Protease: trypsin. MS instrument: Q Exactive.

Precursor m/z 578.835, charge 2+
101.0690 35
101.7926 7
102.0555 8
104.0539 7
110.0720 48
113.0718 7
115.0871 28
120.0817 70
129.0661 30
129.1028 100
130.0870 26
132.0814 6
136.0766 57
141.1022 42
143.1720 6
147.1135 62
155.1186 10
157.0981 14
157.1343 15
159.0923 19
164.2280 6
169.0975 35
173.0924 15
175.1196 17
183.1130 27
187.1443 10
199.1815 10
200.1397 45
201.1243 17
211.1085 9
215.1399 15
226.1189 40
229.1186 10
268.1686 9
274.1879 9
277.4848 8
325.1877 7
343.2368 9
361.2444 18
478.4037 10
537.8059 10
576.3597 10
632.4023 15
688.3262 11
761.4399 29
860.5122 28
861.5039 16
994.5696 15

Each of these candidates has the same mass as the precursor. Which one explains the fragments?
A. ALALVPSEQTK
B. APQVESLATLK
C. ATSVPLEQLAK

The peptide is APQVESLATLK (B). Count the b and y ions that match: 1 for A, 6 for B and 2 for C.

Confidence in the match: confident, 99%
Explained peaks: imm. E 102.0555; y1-H2O 129.1028; y1-NH3 130.0870; a2 141.1022; y1 147.1135; b2 169.0975; internal-PQV 325.1877; y3-H2O 343.2368; y3 361.2444; y6 632.4023; y7 761.4399; y8 860.5122